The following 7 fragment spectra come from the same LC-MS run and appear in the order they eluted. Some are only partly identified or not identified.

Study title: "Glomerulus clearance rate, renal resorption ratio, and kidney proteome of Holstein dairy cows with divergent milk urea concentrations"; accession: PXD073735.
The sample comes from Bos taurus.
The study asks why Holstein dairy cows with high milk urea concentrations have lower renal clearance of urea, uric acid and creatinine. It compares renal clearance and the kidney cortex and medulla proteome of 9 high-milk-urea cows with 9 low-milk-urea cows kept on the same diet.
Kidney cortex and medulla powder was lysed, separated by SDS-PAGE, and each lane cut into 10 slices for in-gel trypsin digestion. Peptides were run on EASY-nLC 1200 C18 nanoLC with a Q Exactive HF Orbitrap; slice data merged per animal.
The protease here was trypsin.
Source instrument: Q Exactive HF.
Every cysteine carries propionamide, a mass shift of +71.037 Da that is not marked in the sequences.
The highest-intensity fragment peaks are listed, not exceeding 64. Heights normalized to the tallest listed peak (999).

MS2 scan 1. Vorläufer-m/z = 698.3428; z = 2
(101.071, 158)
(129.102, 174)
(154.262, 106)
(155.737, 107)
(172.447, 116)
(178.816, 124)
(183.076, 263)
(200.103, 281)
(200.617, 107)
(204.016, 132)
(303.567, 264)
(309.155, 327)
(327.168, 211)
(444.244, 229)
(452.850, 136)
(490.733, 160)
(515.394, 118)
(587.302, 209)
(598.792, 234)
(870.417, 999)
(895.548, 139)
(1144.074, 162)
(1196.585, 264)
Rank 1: AQPTQPADE(me)PAEK - 0.40
Precursor neutral mass: 1394.671 Da
Fragment matches: {"Imm-Q": 101.071, "y1-H2O": 129.102, "b2-NH3": 183.076, "b2": 200.103, "internal QPT-H2O": 309.155, "internal QPT": 327.168, "y4": 444.244, "y9-H2O(2+)": 490.733, "y5": 587.302, "y11(2+)": 598.792, "y8": 870.417, "y11": 1196.585}

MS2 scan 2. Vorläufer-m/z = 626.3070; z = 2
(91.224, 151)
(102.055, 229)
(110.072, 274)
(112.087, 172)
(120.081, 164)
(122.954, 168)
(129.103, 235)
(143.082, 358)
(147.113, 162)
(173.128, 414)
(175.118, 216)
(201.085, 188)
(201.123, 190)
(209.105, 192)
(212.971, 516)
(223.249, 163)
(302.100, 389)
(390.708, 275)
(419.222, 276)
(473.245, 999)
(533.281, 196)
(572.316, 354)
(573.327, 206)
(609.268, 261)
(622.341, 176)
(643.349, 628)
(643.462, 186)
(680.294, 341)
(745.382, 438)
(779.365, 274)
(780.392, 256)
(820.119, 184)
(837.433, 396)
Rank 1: ADDLGHAVPNSR - 0.99
Molecular formula: C51H82N18O19; Calculated mass: 1250.6004 Da; Bonds covered: 8 of 11; Precursor neutral mass: 1250.599 Da
Fragment matches: {"Imm-H": 110.072, "Imm-R-NH3": 112.087, "y1": 175.118, "internal HA": 209.105, "b3": 302.100, "y7(2+)": 390.708, "y8(2+)": 419.222, "y4": 473.245, "y10(2+)": 533.281, "y5": 572.316, "b6": 609.268, "y6": 643.349, "b7": 680.294, "b8": 779.365, "y8": 837.433}

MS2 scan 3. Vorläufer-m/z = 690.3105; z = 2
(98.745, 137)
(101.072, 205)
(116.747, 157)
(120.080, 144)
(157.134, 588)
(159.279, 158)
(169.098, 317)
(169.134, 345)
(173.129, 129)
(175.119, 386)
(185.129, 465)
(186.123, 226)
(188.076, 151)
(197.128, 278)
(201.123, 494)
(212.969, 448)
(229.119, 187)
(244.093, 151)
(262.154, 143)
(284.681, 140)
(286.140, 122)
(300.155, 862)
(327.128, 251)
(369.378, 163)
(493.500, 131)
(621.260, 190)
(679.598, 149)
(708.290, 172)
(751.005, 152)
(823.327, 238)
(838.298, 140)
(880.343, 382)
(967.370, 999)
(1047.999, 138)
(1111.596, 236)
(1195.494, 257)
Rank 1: ALDISGSDDEMAR - 0.99
Molecular formula: C54H90N16O24S; Calculated mass: 1378.6035 Da; Bonds covered: 7 of 12; Precursor neutral mass: 1378.606 Da
Fragment matches: {"a2": 157.134, "internal IS-CO": 173.129, "y1": 175.119, "b2": 185.129, "internal IS": 201.123, "internal LD": 229.119, "b3": 300.155, "y5": 621.260, "y7": 823.327, "y8": 880.343, "y9": 967.370, "y11": 1195.494}

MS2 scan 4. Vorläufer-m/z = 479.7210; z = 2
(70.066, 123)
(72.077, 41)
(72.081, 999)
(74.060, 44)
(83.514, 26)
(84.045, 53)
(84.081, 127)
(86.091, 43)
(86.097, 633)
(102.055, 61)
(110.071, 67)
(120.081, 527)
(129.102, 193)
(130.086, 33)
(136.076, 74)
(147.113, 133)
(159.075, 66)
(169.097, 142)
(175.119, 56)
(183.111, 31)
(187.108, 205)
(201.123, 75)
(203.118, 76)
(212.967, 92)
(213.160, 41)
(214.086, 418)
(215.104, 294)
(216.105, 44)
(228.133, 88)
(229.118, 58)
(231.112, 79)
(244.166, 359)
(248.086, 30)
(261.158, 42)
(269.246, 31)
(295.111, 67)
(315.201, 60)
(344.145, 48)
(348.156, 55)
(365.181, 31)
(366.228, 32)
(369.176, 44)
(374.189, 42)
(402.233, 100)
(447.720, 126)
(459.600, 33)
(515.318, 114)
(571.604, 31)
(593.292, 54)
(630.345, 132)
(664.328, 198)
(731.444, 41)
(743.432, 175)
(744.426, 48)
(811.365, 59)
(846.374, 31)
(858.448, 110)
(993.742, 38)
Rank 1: FM(ox)ADLW(diox)K - 0.75
Precursor neutral mass: 957.427 Da
Fragment matches: {"Imm-K-NH3": 84.081, "Imm-L/I": 86.097, "Imm-F": 120.081, "y1-H2O": 129.102, "y1-NH3": 130.086, "y1": 147.113, "b2-CH4SO": 231.112, "b2": 295.111, "y2-NH3": 348.156, "y2": 365.181, "precursor-CH4SO(2+)": 447.720, "y4": 593.292, "y5": 664.328, "y6": 811.365}

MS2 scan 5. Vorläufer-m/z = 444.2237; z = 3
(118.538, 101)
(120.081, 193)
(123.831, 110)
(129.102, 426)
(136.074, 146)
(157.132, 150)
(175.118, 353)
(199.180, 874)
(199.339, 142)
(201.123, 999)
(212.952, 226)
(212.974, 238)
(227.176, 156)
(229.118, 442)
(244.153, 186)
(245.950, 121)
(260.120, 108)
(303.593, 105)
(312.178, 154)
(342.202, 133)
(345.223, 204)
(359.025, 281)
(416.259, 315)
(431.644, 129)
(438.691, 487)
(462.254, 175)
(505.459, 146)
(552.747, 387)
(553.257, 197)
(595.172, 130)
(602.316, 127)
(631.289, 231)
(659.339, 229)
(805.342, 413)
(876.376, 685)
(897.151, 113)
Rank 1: LLDIACW(diox)THR - 0.90
Molecular formula: C58H91N17O17S; Calculated mass: 1329.6500 Da; Bonds covered: 7 of 9; Precursor neutral mass: 1329.649 Da
Fragment matches: {"y1": 175.118, "a2": 199.180, "internal LD-CO": 201.123, "b2": 227.176, "internal LD": 229.118, "y2": 312.178, "b3": 342.202, "y6(2+)": 438.691, "y8(2+)": 552.747, "y4": 631.289, "y5": 805.342, "y6": 876.376}

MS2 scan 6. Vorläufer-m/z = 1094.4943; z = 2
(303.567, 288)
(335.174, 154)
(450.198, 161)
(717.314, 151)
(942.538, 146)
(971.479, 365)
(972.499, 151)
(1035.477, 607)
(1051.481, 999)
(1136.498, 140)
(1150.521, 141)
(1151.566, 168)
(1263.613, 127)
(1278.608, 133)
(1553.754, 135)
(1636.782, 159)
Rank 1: SIDMDRGFLSGPMGSGMRDR as its M+3 isotope - 0.40
Precursor neutral mass: 2186.974 Da (M+3 peak)
Fragment matches: {"b9": 1035.477, "y11": 1150.521, "y12": 1263.613}

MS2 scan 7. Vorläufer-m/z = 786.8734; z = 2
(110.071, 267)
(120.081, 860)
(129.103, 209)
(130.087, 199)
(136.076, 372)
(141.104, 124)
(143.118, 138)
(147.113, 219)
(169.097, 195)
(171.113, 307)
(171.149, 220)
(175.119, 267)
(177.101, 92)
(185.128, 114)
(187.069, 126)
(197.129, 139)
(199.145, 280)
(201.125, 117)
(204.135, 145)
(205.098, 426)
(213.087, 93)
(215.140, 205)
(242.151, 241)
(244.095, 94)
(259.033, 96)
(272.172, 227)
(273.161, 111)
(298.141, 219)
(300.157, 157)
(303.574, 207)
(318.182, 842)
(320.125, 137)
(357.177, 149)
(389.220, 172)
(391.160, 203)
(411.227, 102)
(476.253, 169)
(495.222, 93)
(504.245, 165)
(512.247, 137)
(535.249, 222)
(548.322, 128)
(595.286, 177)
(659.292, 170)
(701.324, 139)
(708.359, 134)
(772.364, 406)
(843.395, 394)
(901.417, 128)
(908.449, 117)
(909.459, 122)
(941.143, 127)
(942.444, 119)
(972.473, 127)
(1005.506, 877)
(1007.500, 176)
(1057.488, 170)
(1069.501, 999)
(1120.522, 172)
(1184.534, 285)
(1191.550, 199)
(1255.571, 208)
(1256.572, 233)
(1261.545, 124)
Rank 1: FGIADPAEIM(ox)W(diox)FK - 0.90
Molecular formula: C74H105N15O21S; Calculated mass: 1571.7330 Da; Bonds covered: 9 of 12; Precursor neutral mass: 1571.732 Da
Fragment matches: {"Imm-F": 120.081, "y1-H2O": 129.103, "y1-NH3": 130.087, "y1": 147.113, "a2": 177.101, "b2": 205.098, "internal GIA": 242.151, "internal PAE": 298.141, "internal IAD": 300.157, "b3": 318.182, "internal GIAD": 357.177, "b4": 389.220, "internal PAEI": 411.227, "a5": 476.253, "y3-NH3": 495.222, "b5": 504.245, "y3": 512.247, "y8(2+)": 535.249, "y4-CH4SO": 595.286, "y4": 659.292, "y5": 772.364, "y6": 901.417, "y7-CH4SO": 908.449, "y7-CH4SO 13C": 909.459, "y8-CH4SO": 1005.506, "y8": 1069.501, "y9": 1184.534, "y10": 1255.571, "y10 13C": 1256.572, "b11-H2O": 1261.545}